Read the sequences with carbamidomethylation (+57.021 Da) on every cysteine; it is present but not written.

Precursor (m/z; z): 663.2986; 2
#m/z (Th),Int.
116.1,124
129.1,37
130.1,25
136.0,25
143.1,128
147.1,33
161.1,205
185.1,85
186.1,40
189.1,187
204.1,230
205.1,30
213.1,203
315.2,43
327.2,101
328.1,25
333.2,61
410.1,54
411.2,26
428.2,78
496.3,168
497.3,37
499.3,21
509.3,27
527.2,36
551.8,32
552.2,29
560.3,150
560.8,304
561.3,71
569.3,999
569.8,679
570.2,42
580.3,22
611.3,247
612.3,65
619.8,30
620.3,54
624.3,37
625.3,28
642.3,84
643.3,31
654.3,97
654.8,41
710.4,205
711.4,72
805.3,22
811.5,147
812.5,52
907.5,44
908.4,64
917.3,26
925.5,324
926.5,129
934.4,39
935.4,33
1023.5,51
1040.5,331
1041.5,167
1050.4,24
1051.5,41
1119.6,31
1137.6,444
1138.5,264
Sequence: STPDNTVDYEGK (99%)
PTMs: none
Error: +3.3 ppm
Bonds covered: 11 of 11
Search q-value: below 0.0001
Source protein: Luciferase family protein (Nmar_1109, A9A4M7)
Taxon: Nitrosopumilus maritimus
Order taken from the database: none
Peak annotations:
- 569.3: y10++
- 1137.6: y10
- 1040.5: y9
- 925.5: y8
- 1138.5: y10 iso1
- 611.3: y5
- 204.1: y2
- 161.1: a2
- 710.4: y6
- 189.1: b2
- 496.3: y4
- 1041.5: y9 iso1
- 560.3: y10-H2O++
- 811.5: y7
- 926.5: y8 iso1
- 654.3: p-H2O++
- 711.4: y6 iso1
- 612.3: y5 iso1
- 908.4: y8-NH3
- 333.2: y3
- 1023.5: y9-NH3
- 907.5: y8-H2O
- 315.2: y3-H2O
- 129.1: y1-H2O
- 147.1: y1
- 1119.6: y10-H2O
- 619.8: y11++
- 136.0: imm. Y

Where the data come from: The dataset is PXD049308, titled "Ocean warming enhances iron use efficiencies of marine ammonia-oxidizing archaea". Sample origin: Nitrosopumilus maritimus SCM1. Conditions of this sample: strain: SCM1; material: whole cells; medium: trace metal clean medium with 1 mM ammonia. For digestion, trypsin was used. The mass spectrometer used for acquisition was Orbitrap Fusion. The fragment scans are low resolution (about ±0.5 m/z).